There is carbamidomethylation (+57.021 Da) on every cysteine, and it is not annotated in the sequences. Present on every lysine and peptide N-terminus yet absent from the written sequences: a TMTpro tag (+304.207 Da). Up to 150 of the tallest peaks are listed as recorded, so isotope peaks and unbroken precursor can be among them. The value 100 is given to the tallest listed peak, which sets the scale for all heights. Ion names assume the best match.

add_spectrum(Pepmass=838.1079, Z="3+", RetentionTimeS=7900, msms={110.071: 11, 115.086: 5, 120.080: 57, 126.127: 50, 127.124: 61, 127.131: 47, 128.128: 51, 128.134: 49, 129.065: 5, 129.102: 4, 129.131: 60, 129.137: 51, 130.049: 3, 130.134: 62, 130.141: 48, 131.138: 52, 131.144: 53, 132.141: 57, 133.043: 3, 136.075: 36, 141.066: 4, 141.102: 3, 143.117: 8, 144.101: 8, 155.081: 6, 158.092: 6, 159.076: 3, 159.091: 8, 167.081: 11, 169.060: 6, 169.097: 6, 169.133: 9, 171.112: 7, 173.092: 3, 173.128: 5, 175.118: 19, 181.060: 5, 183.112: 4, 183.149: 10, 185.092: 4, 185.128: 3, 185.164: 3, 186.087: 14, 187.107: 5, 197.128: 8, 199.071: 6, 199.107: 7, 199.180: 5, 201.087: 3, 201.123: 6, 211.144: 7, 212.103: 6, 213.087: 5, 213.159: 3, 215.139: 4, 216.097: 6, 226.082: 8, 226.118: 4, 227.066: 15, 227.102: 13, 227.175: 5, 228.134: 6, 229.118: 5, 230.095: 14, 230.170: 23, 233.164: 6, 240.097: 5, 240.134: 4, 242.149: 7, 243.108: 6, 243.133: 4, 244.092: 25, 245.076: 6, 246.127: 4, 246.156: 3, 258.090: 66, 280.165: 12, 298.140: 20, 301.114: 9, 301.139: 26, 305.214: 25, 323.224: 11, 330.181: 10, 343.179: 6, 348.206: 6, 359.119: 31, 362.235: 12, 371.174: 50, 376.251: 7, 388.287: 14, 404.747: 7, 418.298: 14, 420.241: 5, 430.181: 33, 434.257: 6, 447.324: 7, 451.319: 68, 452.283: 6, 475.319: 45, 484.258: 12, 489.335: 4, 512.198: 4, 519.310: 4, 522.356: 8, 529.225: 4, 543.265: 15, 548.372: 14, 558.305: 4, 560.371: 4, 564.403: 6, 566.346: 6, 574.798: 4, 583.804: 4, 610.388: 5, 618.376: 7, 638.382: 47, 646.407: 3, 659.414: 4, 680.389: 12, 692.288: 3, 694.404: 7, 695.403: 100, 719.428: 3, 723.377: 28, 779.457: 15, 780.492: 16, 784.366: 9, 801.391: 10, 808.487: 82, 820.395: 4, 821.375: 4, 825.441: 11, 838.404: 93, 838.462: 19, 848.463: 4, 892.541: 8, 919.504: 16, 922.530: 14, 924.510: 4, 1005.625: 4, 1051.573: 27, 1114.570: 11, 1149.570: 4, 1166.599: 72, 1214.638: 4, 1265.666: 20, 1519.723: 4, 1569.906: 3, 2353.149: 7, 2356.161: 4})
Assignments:
120.080,imm. F
126.127,reporter
127.124,reporter
127.131,reporter
128.128,reporter
128.134,reporter
129.131,reporter
129.137,reporter
130.134,reporter
130.141,reporter
131.138,reporter
131.144,reporter
132.141,reporter
133.043,imm. C(cam)
136.075,imm. Y
243.108,y2-H2O
244.092,y2-NH3
301.114,y3-NH3
305.214,tag ion
359.119,internal NED
362.235,b1
371.174,internal PCI
447.324,a2
475.319,b2
484.258,internal PCIL
610.388,a3
638.382,b3
695.403,b4
780.492,a5
784.366,y7-NH3
801.391,y7
808.487,b5
922.530,b6
1051.573,b7
1149.570,b8-NH3
1166.599,b8
1265.666,b9
Proposed sequence: GLYGINEDVFLSVPCILGQN, near certain, 99%
Molecular formula: C107[13C]7H179N25[15N]2O34S; Bonds covered: 10 of 19; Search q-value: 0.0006; From protein: L-lactate dehydrogenase A chain (Ldha, P06151); Protein positions: 279-298; Specificity: one end was not made by the enzyme; Order not fixed by the main ion series: F10-V13, P14-N20

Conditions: Species of origin: Mus musculus. Recorded for this sample: material: chondrocytes; extract: total protein (unenriched); fraction: 11. The digesting enzyme was trypsin. Run on Orbitrap Fusion Lumos.